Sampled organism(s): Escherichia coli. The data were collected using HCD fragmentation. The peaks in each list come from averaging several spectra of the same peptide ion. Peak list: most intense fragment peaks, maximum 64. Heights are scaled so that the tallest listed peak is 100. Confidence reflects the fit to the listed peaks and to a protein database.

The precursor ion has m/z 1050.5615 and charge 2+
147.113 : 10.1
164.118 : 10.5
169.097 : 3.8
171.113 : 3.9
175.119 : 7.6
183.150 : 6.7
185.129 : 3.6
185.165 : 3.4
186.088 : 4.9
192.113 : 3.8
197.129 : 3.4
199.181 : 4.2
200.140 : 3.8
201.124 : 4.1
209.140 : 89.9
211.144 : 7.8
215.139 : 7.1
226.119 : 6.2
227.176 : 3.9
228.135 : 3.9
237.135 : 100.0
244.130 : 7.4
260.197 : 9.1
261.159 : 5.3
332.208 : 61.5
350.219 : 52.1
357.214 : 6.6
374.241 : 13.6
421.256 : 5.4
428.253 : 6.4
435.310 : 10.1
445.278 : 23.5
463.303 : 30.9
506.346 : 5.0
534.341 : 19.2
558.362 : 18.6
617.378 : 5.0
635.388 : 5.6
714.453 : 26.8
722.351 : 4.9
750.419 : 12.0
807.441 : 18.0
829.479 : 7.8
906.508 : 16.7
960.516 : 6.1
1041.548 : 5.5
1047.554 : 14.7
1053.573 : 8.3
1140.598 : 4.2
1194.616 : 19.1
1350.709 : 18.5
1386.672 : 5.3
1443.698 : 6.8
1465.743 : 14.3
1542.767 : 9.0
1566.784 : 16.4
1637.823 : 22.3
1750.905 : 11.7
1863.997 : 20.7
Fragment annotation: 147.11 y1; 185.13 int. IA; 186.09 int. AN; 199.18 int. LI-CO; 200.14 int. NL-CO; 209.14 a2; 227.18 int. LI; 228.14 int. NL; 237.14 b2; 260.20 y2; 332.21 b3-H2O; 350.22 b3; 357.21 y3-NH3; 374.24 y3; 428.25 y4-NH3; 435.31 a4; 445.28 y4; 463.30 b4; 506.35 a5; 534.34 b5; 558.36 y5; 617.38 b6-H2O; 635.39 b6; 714.45 y7; 722.35 b14 2+; 750.42 b7; 807.44 b8; 829.48 y8; 906.51 b9; 960.52 y9; 1047.55 y10; 1053.57 b10; 1140.60 b11; 1194.62 y11; 1350.71 y13; 1386.67 b13; 1443.70 b14; 1465.74 y14; 1542.77 b15; 1566.78 y15; 1637.82 y16; 1750.91 y17; 1864.00 y18
Peptide call: HVLIATDGVFSMDGVIANLK
Conf.: 99%
Molecular formula: C94H154N24O28S
Monoisotopic mass: 2099.1085 Da
Residues the ladder does not order: H1-V2